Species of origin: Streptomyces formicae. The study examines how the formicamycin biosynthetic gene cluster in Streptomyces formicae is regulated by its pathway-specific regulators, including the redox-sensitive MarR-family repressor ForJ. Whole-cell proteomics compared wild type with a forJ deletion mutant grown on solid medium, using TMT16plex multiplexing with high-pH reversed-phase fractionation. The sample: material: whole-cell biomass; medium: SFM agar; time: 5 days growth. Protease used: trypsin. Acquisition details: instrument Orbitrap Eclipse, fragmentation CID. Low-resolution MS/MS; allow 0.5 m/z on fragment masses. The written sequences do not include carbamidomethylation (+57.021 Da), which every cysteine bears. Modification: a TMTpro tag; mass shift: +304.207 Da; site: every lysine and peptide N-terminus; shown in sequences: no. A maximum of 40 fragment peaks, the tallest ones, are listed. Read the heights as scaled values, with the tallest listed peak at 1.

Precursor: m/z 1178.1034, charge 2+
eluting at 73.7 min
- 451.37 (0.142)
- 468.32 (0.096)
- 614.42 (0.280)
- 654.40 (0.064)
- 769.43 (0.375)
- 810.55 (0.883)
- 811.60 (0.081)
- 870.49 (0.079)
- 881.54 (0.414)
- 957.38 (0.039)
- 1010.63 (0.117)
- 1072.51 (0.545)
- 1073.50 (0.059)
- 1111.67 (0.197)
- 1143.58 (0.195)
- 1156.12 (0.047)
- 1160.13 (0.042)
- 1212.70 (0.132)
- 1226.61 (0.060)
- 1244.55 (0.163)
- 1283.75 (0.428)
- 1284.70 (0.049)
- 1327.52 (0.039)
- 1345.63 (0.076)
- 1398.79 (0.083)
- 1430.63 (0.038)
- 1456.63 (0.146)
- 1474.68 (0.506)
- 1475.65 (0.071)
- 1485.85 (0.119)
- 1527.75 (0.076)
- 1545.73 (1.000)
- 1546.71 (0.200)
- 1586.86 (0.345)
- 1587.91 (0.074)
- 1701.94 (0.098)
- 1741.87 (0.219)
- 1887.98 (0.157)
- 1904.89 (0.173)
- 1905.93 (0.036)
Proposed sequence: YWDTSDATTEAPVYK
Assignment confidence: almost certain
Modified residues: only the fixed ones
Theoretical neutral mass: 2354.1927 Da
Error: -0.2 ppm
Cleavages seen: 13 of 14
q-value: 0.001
Taxon: Streptomyces formicae
Order not fixed by the main ion series: P12-V13
Ions assigned:
1545.73: b_11
810.55: y_4
1072.51: b_6
1474.68: b_10
1283.75: y_9
881.54: y_5
769.43: b_3
1586.86: y_12
614.42: y_2
1741.87: b_13
1546.71: b_11 iso1
1111.67: y_7
1143.58: b_7
1904.89: b_14
1244.55: b_8
1887.98: y_14
1456.63: b_10-H2O
451.37: y_1
1212.70: y_8
1485.85: y_11
1010.63: y_6
1701.94: y_13
468.32: b_1
1398.79: y_10
811.60: y_4 iso1
870.49: b_4
1345.63: b_9
1527.75: b_11-H2O
1587.91: y_12 iso1
1475.65: b_10 iso1
654.40: b_2
1226.61: b_8-H2O
1073.50: b_6 iso1
1284.70: y_9 iso1
1327.52: b_9-H2O
957.38: b_5
1905.93: b_14 iso1